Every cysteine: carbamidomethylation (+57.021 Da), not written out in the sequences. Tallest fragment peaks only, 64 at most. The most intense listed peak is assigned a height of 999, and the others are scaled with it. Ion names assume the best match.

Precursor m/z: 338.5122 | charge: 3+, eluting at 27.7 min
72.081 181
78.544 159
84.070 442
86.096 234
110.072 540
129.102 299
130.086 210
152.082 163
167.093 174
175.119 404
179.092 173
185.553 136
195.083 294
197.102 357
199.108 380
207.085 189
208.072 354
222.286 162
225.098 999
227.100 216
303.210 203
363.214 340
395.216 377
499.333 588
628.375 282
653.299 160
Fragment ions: 175.12 [y(1)], 303.21 [y(2)], 395.22 [y(6)++], 225.10 [b(2)], 499.33 [y(4)-CH4SO], 628.38 [y(5)-CH4SO], 207.09 [b(2)-H2O], 197.10 [a(2)], 199.11 [int PE-CO], 227.10 [int PE], 86.10 [imm L/I], 110.07 [imm H]
Proposed sequence: SHPEM[Oxidation]IKR
Match confidence: 0.90
Alternative assignments: none in contention
Modified residues: oxidation on M5
Share of listed intensity explained: 59%
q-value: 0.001
Protein match: Transcription termination/antitermination protein NusA (nusA, A0A0H2ZL13)
Species: Streptococcus pneumoniae
Neutral mass: 1012.515 Da

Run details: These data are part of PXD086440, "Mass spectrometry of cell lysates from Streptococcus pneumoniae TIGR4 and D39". Species in the dataset: Streptococcus pneumoniae TIGR4 and Streptococcus pneumoniae D39. Proteins were digested with trypsin. The measurements were made on Q Exactive HF.